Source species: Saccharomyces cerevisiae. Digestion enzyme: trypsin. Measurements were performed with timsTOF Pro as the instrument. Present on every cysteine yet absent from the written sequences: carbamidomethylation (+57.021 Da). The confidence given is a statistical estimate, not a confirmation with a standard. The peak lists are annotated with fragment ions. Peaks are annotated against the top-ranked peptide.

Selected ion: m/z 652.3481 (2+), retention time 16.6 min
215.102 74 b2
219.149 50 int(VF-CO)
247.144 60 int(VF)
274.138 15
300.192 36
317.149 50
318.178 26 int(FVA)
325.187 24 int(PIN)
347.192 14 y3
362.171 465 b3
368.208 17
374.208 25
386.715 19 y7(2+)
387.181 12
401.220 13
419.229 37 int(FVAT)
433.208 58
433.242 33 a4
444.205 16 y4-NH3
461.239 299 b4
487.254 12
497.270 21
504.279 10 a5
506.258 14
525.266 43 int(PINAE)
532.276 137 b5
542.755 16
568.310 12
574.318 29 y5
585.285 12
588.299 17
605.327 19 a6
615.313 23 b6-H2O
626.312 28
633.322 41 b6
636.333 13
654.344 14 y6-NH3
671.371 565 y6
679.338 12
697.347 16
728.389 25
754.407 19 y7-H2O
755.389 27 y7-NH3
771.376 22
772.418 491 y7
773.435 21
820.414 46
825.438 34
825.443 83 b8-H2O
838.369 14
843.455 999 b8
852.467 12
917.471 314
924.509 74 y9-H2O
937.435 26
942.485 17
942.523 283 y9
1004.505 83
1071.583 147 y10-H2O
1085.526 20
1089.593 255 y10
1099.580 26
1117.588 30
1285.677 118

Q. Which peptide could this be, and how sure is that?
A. DVFVATPINAEK (confident, 99%)

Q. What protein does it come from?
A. Carboxypeptidase S (CPS1, P27614), residues 279 to 290.